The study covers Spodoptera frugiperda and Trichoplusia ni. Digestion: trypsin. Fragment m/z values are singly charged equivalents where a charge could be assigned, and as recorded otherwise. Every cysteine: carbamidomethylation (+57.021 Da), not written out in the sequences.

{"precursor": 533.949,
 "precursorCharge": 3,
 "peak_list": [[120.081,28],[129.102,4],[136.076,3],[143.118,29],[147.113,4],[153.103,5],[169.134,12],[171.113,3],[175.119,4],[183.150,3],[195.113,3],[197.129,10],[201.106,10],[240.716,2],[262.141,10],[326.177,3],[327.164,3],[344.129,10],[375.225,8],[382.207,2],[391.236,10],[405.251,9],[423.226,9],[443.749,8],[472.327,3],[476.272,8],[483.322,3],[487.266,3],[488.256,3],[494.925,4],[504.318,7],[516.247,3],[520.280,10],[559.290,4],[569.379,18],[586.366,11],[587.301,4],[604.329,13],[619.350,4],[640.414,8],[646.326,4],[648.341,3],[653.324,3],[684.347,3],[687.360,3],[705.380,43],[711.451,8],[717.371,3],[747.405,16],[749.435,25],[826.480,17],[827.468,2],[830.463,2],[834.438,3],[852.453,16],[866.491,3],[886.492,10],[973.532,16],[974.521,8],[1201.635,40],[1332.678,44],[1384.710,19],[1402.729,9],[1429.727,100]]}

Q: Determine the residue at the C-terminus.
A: Arginine, symbol R.

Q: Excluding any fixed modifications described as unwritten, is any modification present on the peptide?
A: No, there is none to report.

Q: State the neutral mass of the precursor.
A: Multiplying (m/z − 1.00728) by 3 gives a neutral mass of 1598.825 Da.

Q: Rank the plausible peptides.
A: GIPMDISHYNALLR [very strong]

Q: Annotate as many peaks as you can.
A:
| m/z | ion |
|---|---|
| 136.076 | imm(Y) |
| 143.118 | a2 |
| 153.103 | b2-H2O |
| 171.113 | b2 |
| 175.119 | y1 |
| 344.129 | PMD internal |
| 375.225 | y6^2 |
| 443.749 | y7^2 |
| 472.327 | y4 |
| 487.266 | y8^2 |
| 586.366 | y5 |
| 749.435 | y6 |
| 886.492 | y7 |
| 973.532 | y8 |
| 1201.635 | y10 |
| 1332.678 | y11 |
| 1429.727 | y12 |

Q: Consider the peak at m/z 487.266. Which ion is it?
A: That's y8^2 at m/z 487.266, in other words the last 8 residues (SHYNALLR), charge 2+.